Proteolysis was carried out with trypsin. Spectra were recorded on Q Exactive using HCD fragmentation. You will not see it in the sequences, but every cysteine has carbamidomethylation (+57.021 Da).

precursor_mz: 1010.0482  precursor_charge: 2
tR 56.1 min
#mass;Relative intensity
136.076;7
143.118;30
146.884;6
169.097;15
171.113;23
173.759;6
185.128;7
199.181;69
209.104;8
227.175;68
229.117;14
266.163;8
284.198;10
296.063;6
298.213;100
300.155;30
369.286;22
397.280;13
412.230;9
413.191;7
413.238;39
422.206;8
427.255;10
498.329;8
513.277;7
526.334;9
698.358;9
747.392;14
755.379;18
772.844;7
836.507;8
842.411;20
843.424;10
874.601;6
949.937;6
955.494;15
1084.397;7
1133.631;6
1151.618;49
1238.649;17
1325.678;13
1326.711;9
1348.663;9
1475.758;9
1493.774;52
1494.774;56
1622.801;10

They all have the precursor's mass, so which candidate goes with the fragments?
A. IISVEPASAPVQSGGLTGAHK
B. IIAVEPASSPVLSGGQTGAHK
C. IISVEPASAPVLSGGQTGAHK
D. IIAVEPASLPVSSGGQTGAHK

Choose B, IIAVEPASSPVLSGGQTGAHK. In terms of matched b and y ions, the counts are 5 for A, 15 for B, 8 for C and 13 for D.

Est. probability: 0.99
Fragment ions: b3 298.213; a2 199.181; b2 227.175; y16 M+1 1494.774; y16 1493.774; y12 1151.618; int IAVE 413.238; int AVE 300.155; int AV-CO 143.118; int AV 171.113; a4 369.286; y9 842.411; y8 755.379; y13 1238.649; int PA 169.097; y10 955.494; y16 2+ 747.392; int VE 229.117; y14 1325.678; b4 397.280; y17 1622.801; int IAV 284.198; y4 412.230; y7 698.358; y16-H2O 1475.758; int AH 209.104; y2-H2O 266.163; y5 513.277; int IA 185.128